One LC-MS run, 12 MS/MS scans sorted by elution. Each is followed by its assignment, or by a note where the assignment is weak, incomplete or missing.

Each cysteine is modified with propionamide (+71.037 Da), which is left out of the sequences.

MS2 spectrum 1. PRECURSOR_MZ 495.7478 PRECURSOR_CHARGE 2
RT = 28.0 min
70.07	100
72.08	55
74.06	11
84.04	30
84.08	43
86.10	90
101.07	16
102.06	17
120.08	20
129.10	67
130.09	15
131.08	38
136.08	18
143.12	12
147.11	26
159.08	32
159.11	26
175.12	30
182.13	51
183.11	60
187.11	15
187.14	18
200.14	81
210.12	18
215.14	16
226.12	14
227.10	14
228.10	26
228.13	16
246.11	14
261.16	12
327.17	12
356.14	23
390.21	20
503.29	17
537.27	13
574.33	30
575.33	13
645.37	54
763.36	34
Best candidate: QVPEEFNK
Confidence in the match: 98%
Intensity explained: 48% | Protein match: Uncharacterized protein (PANT1444_LOCUS18313, A0A7S0HYR4)
Ion assignments: immonium P (70.07), immonium V (72.08), immonium E-18 (84.04), immonium K-17 (84.08), a1 (101.07), immonium E (102.06), immonium F (120.08), y1-18 (129.10), y1-17 (130.09), y1 (147.11), a2 (200.14), b2-18 (210.12), b2 (228.13), y2 (261.16), int. PEE (356.14), y4 (537.27), y6 (763.36)

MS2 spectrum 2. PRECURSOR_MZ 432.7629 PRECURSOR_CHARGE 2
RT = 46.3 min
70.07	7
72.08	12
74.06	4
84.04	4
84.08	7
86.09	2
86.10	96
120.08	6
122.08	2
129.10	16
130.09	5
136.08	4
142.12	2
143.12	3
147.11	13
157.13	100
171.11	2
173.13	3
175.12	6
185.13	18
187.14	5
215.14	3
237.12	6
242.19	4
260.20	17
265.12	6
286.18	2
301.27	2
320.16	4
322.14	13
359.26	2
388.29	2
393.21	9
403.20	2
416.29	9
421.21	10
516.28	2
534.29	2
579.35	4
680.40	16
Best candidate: AITYGVIK
Confidence in the match: 99%
Intensity explained: 87% | Protein match: fructose-bisphosphate aldolase (PANT1444_LOCUS12385, A0A7S0HSB7)
Ion assignments: immonium V (72.08), immonium T (74.06), immonium K-17 (84.08), immonium L/I (86.10), y1-18 (129.10), y1-17 (130.09), immonium Y (136.08), y1 (147.11), a2 (157.13), b2 (185.13), int. IT-28 (187.14), int. IT (215.14), int. TY-28 (237.12), y2-18 (242.19), y2 (260.20), int. TY (265.12), b3 (286.18), int. YGV (320.16), int. TYG (322.14), y3 (359.26), y4 (416.29), int. TYGV (421.21), y5 (579.35), y6 (680.40)

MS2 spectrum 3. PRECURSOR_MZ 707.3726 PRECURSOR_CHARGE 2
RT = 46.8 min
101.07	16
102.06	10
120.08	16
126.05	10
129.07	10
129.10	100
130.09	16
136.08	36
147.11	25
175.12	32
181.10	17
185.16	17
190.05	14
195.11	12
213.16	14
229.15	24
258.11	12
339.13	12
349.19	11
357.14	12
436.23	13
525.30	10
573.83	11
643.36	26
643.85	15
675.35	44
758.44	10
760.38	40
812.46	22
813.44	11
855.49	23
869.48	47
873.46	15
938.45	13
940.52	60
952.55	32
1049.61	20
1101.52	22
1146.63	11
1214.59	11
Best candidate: KAIYDQYGASGLK
Confidence in the match: 90%
Intensity explained: 27% | Protein match: J domain-containing protein (PANT1444_LOCUS421, A0A7S0DVI6)
Ion assignments: immonium Q (101.07), y1-18 (129.10), y1-17 (130.09), immonium Y (136.08), y1 (147.11), y9 (938.45), y10 (1101.52), y11 (1214.59)

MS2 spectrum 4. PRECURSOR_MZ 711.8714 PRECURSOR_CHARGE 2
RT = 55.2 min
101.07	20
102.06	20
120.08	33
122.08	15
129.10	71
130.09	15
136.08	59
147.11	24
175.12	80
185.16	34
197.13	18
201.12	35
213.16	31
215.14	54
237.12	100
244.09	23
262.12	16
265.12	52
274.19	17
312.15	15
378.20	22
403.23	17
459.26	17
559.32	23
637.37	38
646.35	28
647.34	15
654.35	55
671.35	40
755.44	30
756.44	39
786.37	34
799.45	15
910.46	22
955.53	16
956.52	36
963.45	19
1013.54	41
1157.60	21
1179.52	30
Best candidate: DQLRGTDVYSLR
Confidence in the match: 99%
Intensity explained: 29% | Protein match: Uncharacterized protein (PANT1444_LOCUS2509, A0A7S0HBH7)
Ion assignments: immonium Q (101.07), immonium Y (136.08), y1 (175.12), b2 (244.09), y5 (637.37), y11(2+) (654.35), b6 (671.35), b7 (786.37), y8 (910.46)

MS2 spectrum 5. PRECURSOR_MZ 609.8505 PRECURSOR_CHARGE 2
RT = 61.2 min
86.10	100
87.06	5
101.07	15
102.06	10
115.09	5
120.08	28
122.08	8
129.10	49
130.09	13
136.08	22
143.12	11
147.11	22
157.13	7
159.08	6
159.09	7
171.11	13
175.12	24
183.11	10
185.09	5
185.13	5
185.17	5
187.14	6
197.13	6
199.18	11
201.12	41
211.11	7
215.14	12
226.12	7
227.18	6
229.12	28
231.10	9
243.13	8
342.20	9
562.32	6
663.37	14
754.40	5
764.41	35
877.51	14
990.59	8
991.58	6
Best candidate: EVLLTTSASGLK
Confidence in the match: 99%
Intensity explained: 70% | Protein match: peptidylprolyl isomerase (PANT1444_LOCUS19671, A0A7S0NEN6)
Ion assignments: immonium L/I (86.10), a1 (102.06), y1-18 (129.10), y1-17 (130.09), int. GL-28 (143.12), y1 (147.11), int. SA (159.08), int. GL (171.11), int. LT-28 (187.14), int. LT-18 (197.13), int. LL-28 (199.18), a2 (201.12), b2-18 (211.11), int. LT (215.14), int. LL (227.18), b2 (229.12), b3 (342.20), y6 (562.32), y7 (663.37), y8 (764.41), y9 (877.51), y10 (990.59)

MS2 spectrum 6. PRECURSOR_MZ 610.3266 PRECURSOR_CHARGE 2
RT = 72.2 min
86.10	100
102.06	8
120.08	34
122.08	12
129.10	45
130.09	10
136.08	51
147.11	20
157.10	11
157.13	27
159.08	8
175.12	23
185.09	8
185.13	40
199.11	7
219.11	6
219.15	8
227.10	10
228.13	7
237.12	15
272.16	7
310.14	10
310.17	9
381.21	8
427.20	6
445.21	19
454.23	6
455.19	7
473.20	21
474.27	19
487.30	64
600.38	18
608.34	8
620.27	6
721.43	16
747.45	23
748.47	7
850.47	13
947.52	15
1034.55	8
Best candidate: [Gln->pyro-Glu]-QPTYFIPSKR
Confidence in the match: 99%
Intensity explained: 54% | Protein match: Ycf80 (ycf80, R9ZTZ5)
Ion assignments: immonium L/I (86.10), immonium F (120.08), immonium Y (136.08), int. PS-28 (157.10), y1 (175.12), int. PS (185.09), int. PT (199.11), b3 (310.14), a4 (445.21), b4-18 (455.19), b4 (473.20), y4 (487.30), y5 (600.38), b5 (620.27), y6 (747.45)
Probably co-isolated: IASPELNIAYK, charge 2, m/z 609.84; its peaks: y1 (147.11), b2 (185.13), b3 (272.16), y3 (381.21), y5 (608.34), y6 (721.43), y7 (850.47), y8 (947.52), y9 (1034.55)

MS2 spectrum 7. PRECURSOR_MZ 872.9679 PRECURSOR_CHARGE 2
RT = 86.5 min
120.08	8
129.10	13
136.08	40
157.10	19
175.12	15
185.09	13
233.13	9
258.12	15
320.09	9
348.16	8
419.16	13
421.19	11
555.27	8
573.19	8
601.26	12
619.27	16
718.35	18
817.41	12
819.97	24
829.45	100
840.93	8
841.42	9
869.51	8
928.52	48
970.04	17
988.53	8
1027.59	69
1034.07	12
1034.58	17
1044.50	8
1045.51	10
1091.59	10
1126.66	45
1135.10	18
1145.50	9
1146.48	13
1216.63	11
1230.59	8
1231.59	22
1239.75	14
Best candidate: VGM[Oxidation]DSLVVVPISQASAR
Confidence in the match: 99%
Intensity explained: 56% | Protein match: RNA helicase (PANT1444_LOCUS8787, A0A7S0HJ47)
Ion assignments: a2 (129.10), b2 (157.10), y1 (175.12), int. GM[Oxidation]D (320.09), b4 (419.16), b6-64 (555.27), b6-18 (601.26), b6 (619.27), b7 (718.35), b8 (817.41), y8 (829.45), y9 (928.52), y10 (1027.59), y11 (1126.66), y12 (1239.75)

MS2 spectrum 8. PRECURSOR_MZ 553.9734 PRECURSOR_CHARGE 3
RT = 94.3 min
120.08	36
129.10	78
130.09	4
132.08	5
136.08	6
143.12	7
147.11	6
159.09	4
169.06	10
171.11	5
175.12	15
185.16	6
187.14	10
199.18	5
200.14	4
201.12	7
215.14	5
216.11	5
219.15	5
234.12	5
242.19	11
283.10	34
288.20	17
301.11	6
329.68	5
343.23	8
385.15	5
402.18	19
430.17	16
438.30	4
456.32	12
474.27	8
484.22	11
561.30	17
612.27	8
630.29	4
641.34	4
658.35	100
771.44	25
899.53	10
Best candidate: EGNFVTLKLPSGEIR
Confidence in the match: 99%
Intensity explained: 65%
Ion assignments: immonium F (120.08), b2-18 (169.06), y1 (175.12), int. TL-28 (187.14), int. VT (201.12), int. TL (215.14), int. LK (242.19), b3-18 (283.10), y2 (288.20), b3 (301.11), y6(2+) (329.68), int. TLK (343.23), b4-18 (430.17), int. TLKL (456.32), y4 (474.27), y5 (561.30), b6-18 (630.29), y6 (658.35), y7 (771.44), y8 (899.53)

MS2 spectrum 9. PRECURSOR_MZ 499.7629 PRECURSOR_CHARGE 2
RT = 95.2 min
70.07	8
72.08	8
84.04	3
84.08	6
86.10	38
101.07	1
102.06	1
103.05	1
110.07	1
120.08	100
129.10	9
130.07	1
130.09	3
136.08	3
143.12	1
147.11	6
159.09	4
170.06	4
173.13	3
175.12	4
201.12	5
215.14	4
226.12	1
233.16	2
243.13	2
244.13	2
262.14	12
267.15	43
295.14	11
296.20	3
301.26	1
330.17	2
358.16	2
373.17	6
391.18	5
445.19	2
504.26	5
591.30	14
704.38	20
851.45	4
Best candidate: FFLSLEDK
Confidence in the match: 99%
Intensity explained: 86%
Ion assignments: immonium E-18 (84.04), immonium K-17 (84.08), immonium L/I (86.10), immonium E (102.06), immonium F (120.08), y1-18 (129.10), y1-17 (130.09), y1 (147.11), int. LS-28 (173.13), int. LS (201.12), int. LE-28 (215.14), int. LE (243.13), y2-18 (244.13), y2 (262.14), a2 (267.15), b2 (295.14), int. LED (358.16), y3-18 (373.17), y3 (391.18), y4 (504.26), y5 (591.30), y6 (704.38), y7 (851.45)

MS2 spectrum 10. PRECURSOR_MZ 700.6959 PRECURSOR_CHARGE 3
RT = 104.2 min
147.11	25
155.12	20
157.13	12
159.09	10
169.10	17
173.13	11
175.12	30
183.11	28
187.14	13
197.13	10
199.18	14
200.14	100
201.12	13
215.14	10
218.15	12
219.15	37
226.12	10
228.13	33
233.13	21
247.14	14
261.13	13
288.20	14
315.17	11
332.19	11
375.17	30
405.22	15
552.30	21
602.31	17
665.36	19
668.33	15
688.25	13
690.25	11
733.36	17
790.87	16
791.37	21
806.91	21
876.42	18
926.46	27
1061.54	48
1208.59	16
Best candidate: NIM[Oxidation]LPAVHFPNNAAYVNAK
Confidence in the match: 99%
Intensity explained: 52% | Protein match: Nitrite/Sulfite reductase ferredoxin-like domain-containing protein (PANT1444_LOCUS19242, A0A7S0NE05)
Ion assignments: y1 (147.11), int. PA (169.10), a2 (200.14), y2-17 (201.12), y2 (218.15), b2 (228.13), int. IM[Oxidation]-28 (233.13), int. IM[Oxidation] (261.13), y3-17 (315.17), y3 (332.19), b3 (375.17), int. PAVH (405.22), y6 (665.36), y15(2+) (806.91), b16-17(2+) (876.42), y10 (1061.54), y11 (1208.59)

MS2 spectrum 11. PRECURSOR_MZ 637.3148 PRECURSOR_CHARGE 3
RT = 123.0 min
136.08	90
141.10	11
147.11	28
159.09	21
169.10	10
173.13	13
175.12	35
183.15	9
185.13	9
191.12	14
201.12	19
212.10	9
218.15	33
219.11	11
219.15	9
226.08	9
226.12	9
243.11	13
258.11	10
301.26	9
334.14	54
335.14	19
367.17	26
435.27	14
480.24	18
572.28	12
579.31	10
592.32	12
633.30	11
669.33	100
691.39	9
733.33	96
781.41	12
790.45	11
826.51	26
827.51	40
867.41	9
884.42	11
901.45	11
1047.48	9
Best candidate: NGINNFLAGYIPAENM[Oxidation]R
Confidence in the match: 60%
Ion assignments: immonium Y (136.08), y1 (175.12), y6(2+) (367.17), y5-64 (572.28), y6-64 (669.33), y6 (733.33), b9-17 (884.42), b9 (901.45), b10-17 (1047.48)

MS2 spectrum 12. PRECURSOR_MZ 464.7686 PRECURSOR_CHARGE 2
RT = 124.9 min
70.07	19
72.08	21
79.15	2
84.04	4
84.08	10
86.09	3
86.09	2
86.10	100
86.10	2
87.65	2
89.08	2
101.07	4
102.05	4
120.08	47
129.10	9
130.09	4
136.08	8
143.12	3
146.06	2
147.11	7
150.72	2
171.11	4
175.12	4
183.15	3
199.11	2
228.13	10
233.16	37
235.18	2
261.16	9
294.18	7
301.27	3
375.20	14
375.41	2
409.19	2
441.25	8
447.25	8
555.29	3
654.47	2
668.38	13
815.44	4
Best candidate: LFINFFK
Confidence in the match: 99%
Intensity explained: 72% | Protein match: Thioredoxin domain-containing protein (PANT1444_LOCUS7604, A0A7S0EEA5)
Ion assignments: immonium K-17 (84.08), immonium L/I (86.10), immonium F (120.08), y1-18 (129.10), y1-17 (130.09), y1 (147.11), int. IN (228.13), a2 (233.16), b2 (261.16), y2 (294.18), int. FIN (375.20), int. NFF (409.19), y3 (441.25), y4 (555.29), y5 (668.38), y6 (815.44)

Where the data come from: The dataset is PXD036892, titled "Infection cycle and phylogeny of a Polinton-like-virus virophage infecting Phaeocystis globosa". Recorded for this sample: method: Q Exactive HF. The proteins had been digested by trypsin. Peptide fragmentation: HCD.